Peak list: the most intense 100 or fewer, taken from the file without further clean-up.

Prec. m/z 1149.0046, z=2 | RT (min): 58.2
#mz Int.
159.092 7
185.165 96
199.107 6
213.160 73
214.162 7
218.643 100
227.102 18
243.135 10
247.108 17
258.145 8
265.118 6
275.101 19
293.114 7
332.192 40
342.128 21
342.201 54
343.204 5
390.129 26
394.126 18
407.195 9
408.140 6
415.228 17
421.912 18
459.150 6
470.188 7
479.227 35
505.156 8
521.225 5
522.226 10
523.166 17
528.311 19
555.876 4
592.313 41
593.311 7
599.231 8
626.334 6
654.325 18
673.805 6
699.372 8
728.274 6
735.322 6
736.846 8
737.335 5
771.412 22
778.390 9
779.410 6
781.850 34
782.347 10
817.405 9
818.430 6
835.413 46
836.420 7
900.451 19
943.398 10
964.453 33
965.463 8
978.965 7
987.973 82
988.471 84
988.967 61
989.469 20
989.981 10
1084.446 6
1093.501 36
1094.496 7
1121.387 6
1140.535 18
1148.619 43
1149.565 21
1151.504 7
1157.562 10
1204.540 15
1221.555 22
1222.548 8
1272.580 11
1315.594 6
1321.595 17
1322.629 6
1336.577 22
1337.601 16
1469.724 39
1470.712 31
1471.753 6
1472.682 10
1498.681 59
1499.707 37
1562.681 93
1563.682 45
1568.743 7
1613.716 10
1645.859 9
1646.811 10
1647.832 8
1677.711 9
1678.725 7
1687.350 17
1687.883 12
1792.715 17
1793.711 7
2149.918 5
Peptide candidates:
1. VIEYDDPEDQEEGWLM[+15.9949]GQK [99%]
Elemental formula: C99H145N23O38S
Monoisotopic mass: 2295.9842 Da
Error: +4.6 ppm
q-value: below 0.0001
Protein match: Amphiphysin (Amph, Q7KLE5)
Organism: Drosophila melanogaster
Order taken from the database: V1-I2, P7-E8, G17-K19
Annotated peaks:
- 332.192: y3
- 479.227: y4
- 592.313: y5
- 778.390: y6
- 835.413: y7
- 964.453: y8
- 1093.501: y9
- 1221.555: y10
- 1336.577: y11
- 1562.681: y13
- 781.850: y13++
- 1677.711: y14
- 1792.715: y15
- 213.160: b2
- 342.201: b3
- 735.322: b6
- 258.145: y2-NH3
- 415.228: y4-CH4SO
- 528.311: y5-CH4SO
- 771.412: y7-CH4SO
- 900.451: y8-CH4SO
- 1157.562: y10-CH4SO
- 1204.540: y10-NH3
- 1272.580: y11-CH4SO
- 1498.681: y13-CH4SO
- 1613.716: y14-CH4SO
- 943.398: b8-H2O
- 185.165: a2
- 199.107: int. PE-CO
- 227.102: int. PE
- 243.135: int. IE
- 265.118: int. EY-CO
- 275.101: int. EY-H2O
- 293.114: int. EY
- 342.128: int. DPE
- 390.129: int. EYD-H2O
- 394.126: int. YDD
- 408.140: int. EYD
- 470.188: int. PEDQ
- 521.225: int. IEYD
- 523.166: int. EYDD
- 599.231: int. PEDQE
- 728.274: int. PEDQEE
- 159.092: immonium W
- 214.162: b2 iso1
- 343.204: b3 iso1
- 593.311: y5 iso1
- 782.347: y13++ iso1
- 836.420: y7 iso1
- 965.463: y8 iso1
- 1094.496: y9 iso1
- 1222.548: y10 iso1
- 1563.682: y13 iso1
- 1678.725: y14 iso1
- 1793.711: y15 iso1

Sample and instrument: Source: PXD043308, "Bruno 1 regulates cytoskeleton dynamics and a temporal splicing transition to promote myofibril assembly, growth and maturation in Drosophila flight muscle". Organism of origin: Drosophila melanogaster. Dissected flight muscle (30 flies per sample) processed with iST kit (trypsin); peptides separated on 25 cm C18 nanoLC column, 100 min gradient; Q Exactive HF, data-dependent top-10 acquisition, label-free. Peptides were generated by digestion with trypsin. Spectra from Q Exactive HF, fragmentation method HCD.